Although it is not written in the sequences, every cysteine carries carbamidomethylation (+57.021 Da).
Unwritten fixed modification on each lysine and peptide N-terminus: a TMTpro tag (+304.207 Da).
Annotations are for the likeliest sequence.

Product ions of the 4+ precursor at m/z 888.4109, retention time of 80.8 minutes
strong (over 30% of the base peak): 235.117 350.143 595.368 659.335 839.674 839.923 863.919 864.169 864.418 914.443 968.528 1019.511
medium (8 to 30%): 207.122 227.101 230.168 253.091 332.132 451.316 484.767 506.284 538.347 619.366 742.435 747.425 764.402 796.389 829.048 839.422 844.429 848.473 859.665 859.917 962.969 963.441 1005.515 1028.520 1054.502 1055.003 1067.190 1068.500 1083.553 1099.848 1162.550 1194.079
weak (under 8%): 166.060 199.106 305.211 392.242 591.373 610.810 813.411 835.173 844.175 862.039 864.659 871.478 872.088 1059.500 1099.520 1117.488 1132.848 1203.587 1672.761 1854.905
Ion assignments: [(451.316, "y1"), (538.347, "y2"), (595.368, "y3"), (742.435, "y4"), (871.478, "y5"), (968.528, "y6"), (484.767, "y6^2+"), (1083.553, "y7"), (610.810, "y8^2+"), (659.335, "y9^2+"), (764.402, "y11^2+"), (392.242, "b1"), (506.284, "b3"), (619.366, "b4"), (747.425, "b5"), (848.473, "b6"), (1117.488, "b17^2+"), (1203.587, "y8-NH3"), (963.441, "b15-H3PO4^2+"), (1068.500, "b17-H3PO4^2+"), (591.373, "a4"), (863.919, "p-H3PO4^4+"), (350.143, "int(PHD)"), (305.211, "intact tag"), (864.169, "p-H3PO4^4+ iso1"), (864.418, "p-H3PO4^4+ iso2")]
Best match: SGGLQTPECLS[Phospho]REGS[Phospho]PIPHDPEFGSK
P(correct): 85%
Lower-ranked matches: SGGLQT[Phospho]PECLSREGS[Phospho]PIPHDPEFGSK (prob. 10%)
PTMs: phosphorylation on S11 and phosphorylation on S15
Molecular formula: C134[13C]14H236N36[15N]4O54P2S
Mass error: -9.9 ppm
Explained intensity: 57%
Bonds covered: 15 of 25
Protein: Forkhead box protein K1 (FOXK1, P85037)
Residues: 431-456
Organism: Homo sapiens

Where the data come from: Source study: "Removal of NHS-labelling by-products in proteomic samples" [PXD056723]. The study's record names Homo sapiens and Bos taurus. Protease: trypsin. The mass spectrometer used was Orbitrap Ascend, with HCD as the fragmentation method.